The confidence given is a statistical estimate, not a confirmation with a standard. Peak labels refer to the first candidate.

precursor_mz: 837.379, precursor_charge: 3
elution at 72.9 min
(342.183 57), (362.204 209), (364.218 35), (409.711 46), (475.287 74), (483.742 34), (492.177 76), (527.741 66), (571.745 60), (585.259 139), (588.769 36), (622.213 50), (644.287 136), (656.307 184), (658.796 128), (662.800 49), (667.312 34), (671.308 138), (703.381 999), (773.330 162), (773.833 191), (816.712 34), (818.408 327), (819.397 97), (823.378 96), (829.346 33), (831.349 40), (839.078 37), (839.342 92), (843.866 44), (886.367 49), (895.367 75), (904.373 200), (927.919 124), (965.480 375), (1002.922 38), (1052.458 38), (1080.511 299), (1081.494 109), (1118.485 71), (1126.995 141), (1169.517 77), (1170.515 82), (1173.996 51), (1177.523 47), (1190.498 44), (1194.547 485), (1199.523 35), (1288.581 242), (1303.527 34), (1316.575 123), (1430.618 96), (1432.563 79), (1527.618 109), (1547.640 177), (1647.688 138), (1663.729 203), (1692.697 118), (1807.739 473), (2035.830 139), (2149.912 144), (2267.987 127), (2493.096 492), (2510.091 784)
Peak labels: {"y3": 362.20, "y4": 475.29, "y6": 703.38, "y7": 818.41, "y7(2+)": 409.71, "y8": 965.48, "y9": 1080.51, "y10": 1194.55, "y11(2+)": 671.31, "y14(2+)": 843.87, "y16(2+)": 927.92, "y19": 2267.99, "b5": 656.31, "b9(2+)": 527.74, "b10": 1169.52, "b10(2+)": 585.26, "b11": 1316.58, "b11(2+)": 658.80, "b12": 1430.62, "b13(2+)": 773.33, "b14": 1692.70, "b15": 1807.74, "b15(2+)": 904.37, "b17": 2035.83, "b19(2+)": 1118.49, "y10-NH3": 1177.52, "y10-H2O(2+)": 588.77, "y11-NH3(2+)": 662.80, "y20-NH3(2+)": 1190.50, "b13-H2O": 1527.62, "b15-H2O(2+)": 895.37, "b20-NH3(2+)": 1174.00, "a11": 1288.58, "internal PML": 342.18, "b13(2+)+i": 773.83, "b10+i": 1170.52}
Sequence: IEEFHPATEDFNDFDPMLSQK
Certainty: secure, 99%
PTMs: none; Elemental formula: C112H160N26O38S; Theoretical neutral mass: 2509.1108 Da; Backbone bonds with an ion: 13 of 20; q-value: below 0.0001; Protein: Phosphoribosylformylglycinamidine synthase (purL, A5FAQ1); Residues: 78-98; Species: Flavobacterium johnsoniae; Measured neutral mass: 2509.115 Da; Residues the ladder does not order: I1-E2, E3-H5, P6-A7, T8-E9, P16-M17, Q20-K21

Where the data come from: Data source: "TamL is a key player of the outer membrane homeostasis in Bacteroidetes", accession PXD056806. The biological source of the sample is Flavobacterium johnsoniae. Sample details: medium: CYE medium. Proteolysis was carried out with trypsin. Spectra from timsTOF Pro.